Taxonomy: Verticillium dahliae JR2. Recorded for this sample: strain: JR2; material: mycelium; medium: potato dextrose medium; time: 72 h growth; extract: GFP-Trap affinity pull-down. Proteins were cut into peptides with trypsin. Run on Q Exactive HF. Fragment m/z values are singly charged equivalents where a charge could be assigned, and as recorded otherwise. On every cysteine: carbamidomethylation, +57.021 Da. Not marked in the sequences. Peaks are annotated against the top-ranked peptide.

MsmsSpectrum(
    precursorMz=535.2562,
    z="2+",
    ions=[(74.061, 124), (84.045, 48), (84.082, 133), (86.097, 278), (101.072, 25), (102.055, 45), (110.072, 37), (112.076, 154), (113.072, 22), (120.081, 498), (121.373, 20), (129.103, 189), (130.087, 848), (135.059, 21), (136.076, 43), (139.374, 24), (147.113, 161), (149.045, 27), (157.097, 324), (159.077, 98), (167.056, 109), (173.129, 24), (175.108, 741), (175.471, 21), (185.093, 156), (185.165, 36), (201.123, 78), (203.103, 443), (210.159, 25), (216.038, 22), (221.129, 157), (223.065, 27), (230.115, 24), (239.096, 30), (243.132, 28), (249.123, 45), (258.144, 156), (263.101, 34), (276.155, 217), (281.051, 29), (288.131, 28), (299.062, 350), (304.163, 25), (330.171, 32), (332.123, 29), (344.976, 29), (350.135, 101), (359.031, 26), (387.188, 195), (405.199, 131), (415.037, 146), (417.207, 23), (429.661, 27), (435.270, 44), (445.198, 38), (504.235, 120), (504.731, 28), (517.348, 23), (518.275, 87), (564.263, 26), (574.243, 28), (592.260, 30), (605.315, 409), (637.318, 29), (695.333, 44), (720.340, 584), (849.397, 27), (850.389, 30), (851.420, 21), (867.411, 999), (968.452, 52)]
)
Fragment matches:
y1	147.113
y2	276.155
y3	405.199
y4	518.275
y5	605.315
y6	720.340
y7	867.411
y8	968.452
b2	203.103
y1-H2O	129.103
y1-NH3	130.087
y2-H2O	258.144
y3-H2O	387.188
y7-H2O	849.397
y7-NH3	850.389
b2-H2O	185.093
a1	74.061
a2	175.108
int. SL-CO	173.129
int. SL	201.123
int. TF-CO	221.129
int. LE	243.132
int. TF	249.123
int. FD	263.101
int. FDS-H2O	332.123
int. FDS	350.135
Imm-E-H2O	84.045
Imm-K-NH3	84.082
Imm-L/I	86.097
Imm-E	102.055
Imm-F	120.081
Assignment: TTFDSLEEK
Confidence: 99%
Formula: C46H72N10O19
Calculated mass: 1068.4975 Da
Error: +0.3 ppm
Cleavages seen: 8 of 8
Stretches of unproven order: none